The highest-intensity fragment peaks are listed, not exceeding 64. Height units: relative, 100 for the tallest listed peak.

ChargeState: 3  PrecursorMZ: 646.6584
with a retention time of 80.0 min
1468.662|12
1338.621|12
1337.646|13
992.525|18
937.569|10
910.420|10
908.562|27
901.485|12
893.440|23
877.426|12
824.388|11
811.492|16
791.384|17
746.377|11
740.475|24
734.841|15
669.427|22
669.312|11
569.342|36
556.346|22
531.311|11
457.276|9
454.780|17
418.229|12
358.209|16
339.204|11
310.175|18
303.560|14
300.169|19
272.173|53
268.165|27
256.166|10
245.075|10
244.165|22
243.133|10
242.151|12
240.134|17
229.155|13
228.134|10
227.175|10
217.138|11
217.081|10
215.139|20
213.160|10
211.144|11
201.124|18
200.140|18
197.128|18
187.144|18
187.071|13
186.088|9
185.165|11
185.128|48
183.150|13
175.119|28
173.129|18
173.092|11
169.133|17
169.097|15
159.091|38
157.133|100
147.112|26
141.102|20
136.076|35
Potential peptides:
* AIATLMSDE(+14.02)VFHDIAYK | 80%
* AIATLMSD(+14.02)EVFHDIAYK | 10%
Protein: Electrogenic sodium bicarbonate cotransporter 1 (SLC4A4, Q9GL77)
Residues: 343-359
Organism: Bos taurus
Neutral mass: 1936.953 Da
Fragment annotation, taking the likeliest candidate:
147.112  y1
310.175  y2
746.377  y6
893.440  y7
992.525  y8
1337.646  y11
669.312  y11^2
1468.662  y12
734.841  y12^2
791.384  y13^2
877.426  y15^2
185.128  b2
256.166  b3
339.204  b4-H2O
157.133  a2
136.076  imm. Y

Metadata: The origin of the sample is Bos taurus. Experimental condition: strain: German Holstein; material: kidney cortex and medulla; medium: total mixed ration, 15% crude protein. Digestion enzyme: trypsin. Instrument used: Q Exactive HF.